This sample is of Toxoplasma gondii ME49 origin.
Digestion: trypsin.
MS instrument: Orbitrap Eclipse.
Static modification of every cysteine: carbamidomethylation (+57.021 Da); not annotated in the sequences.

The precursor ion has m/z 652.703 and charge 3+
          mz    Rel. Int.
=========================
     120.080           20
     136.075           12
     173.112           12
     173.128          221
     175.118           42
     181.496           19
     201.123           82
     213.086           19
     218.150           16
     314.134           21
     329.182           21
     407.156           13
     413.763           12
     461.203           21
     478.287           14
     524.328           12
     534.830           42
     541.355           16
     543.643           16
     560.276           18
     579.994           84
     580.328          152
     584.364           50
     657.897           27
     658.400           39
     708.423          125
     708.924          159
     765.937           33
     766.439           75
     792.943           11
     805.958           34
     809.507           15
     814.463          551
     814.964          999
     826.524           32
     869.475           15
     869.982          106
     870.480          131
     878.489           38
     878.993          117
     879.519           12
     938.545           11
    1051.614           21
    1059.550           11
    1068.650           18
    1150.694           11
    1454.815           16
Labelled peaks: y1 at 175.12, y4 at 541.36, y7 at 826.52, y7 2+ at 413.76, y8 2+ at 478.29, y9 at 1068.65, y9 2+ at 534.83, y10 2+ at 584.36, y11 2+ at 657.90, y12 2+ at 708.42, y13 2+ at 765.94, y14 2+ at 814.46, y15 2+ at 878.49, b2 at 201.12, b3 at 329.18, y4-NH3 at 524.33, y8-NH3 at 938.55, y9-NH3 at 1051.61, y10-NH3 at 1150.69, y15-NH3 2+ at 869.98, a2 at 173.13, internal-PD at 213.09, internal-PDT at 314.13, internal-PDTF at 461.20, F immonium at 120.08, y11 2+ isotope at 658.40, y12 2+ isotope at 708.92, y14 2+ isotope at 814.96, y15-NH3 2+ isotope at 870.48
Sequence: SLQPDTFVLEATLPIRR
Match probability: 0.99
Chemical formula: C88H146N24O26; Theoretical neutral mass: 1955.0840 Da; Matched intensity: 82%; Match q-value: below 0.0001; Taxon: Toxoplasma gondii